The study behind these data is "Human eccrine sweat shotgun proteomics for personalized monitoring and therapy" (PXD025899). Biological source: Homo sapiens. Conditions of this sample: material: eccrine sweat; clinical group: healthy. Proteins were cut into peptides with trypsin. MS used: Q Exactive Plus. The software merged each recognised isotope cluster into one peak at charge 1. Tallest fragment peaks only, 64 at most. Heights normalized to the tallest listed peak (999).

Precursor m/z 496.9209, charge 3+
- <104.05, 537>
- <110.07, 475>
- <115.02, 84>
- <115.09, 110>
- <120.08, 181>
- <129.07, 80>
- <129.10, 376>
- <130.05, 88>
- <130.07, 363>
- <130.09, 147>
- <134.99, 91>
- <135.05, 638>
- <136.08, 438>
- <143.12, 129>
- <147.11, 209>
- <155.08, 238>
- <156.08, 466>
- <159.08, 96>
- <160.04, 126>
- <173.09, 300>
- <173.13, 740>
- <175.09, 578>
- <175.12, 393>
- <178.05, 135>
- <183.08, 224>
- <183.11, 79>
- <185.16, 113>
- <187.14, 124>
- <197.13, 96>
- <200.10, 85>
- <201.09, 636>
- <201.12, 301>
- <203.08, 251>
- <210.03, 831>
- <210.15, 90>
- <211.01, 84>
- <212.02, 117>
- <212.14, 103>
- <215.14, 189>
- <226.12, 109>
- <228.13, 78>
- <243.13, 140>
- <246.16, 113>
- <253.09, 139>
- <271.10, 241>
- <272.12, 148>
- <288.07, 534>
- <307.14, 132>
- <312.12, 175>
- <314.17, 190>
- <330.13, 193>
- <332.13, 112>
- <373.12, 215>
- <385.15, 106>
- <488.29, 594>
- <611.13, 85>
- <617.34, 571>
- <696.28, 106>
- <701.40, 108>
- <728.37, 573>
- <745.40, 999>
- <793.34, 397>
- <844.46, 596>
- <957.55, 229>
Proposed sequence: MAEAELVQEGK(+57.02)AR
Assignment confidence: 70%
Could also be: none
Observed mass: 1487.741 Da
Annotation: imm(M) = 104.05 | a2 = 175.09 | y1 = 175.12 | b2 = 203.08 | y2 = 246.16 | AEA internal = 272.12 | EAE-H2O internal = 312.12 | AEL internal = 314.17 | EAE internal = 330.13 | b3 = 332.13 | y4 = 488.29 | y5 = 617.34 | y6-NH3 = 728.37 | y6 = 745.40 | y7 = 844.46 | y8 = 957.55